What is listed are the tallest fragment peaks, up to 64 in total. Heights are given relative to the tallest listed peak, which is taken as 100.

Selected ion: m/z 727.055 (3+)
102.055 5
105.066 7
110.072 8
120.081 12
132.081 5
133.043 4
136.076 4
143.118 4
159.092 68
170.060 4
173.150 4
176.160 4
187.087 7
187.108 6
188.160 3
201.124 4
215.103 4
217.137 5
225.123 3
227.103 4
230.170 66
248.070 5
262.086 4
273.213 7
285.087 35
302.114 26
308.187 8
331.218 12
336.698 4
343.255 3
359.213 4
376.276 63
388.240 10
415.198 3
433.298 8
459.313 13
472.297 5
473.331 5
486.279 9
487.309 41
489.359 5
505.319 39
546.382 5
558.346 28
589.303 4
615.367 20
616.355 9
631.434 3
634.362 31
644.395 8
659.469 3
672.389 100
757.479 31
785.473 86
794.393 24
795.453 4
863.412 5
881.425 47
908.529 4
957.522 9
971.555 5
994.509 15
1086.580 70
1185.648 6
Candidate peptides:
- [TMT6plex]-TGVAGGLWDVLSC[Carbamidomethyl]EEK[TMT6plex] (confidence 99%)
Mods: a TMT 6/10/11-plex tag on the N-terminus, carbamidomethylation on C13 and a TMT 6/10/11-plex tag on K16
Chemical formula: C90[13C]8H157N21[15N]2O30S
Share of listed intensity explained: 81%
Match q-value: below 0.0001
Observed mass: 2178.143 Da
Order not fixed by the main ion series: none
Fragment annotation:
672.39 → b6
785.47 → b7
1086.58 → b9
159.09 → imm. W
230.17 → whole tag
376.28 → y1
881.43 → y5
487.31 → b3
505.32 → y2
634.36 → y3
757.48 → a7
558.35 → b4
302.11 → internal WD
794.39 → y4
615.37 → b5
994.51 → y6
459.31 → a3
331.22 → b1
388.24 → b2
616.36 → y3-H2O
644.40 → a6
187.11 → internal DV-CO
1185.65 → b10
971.56 → b8
248.07 → internal SC[Carbamidomethyl]
102.06 → imm. E
863.41 → y5-H2O
133.04 → imm. C(cam)
201.12 → internal LS
215.10 → internal DV
415.20 → internal LWD

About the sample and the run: Sample species: Mus musculus. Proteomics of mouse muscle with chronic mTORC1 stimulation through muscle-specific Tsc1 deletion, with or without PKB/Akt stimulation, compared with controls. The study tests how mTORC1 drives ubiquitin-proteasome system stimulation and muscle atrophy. Sample conditions: material: skeletal muscle. Proteolysis was carried out with trypsin. Measurements were performed with Q Exactive HF as the instrument.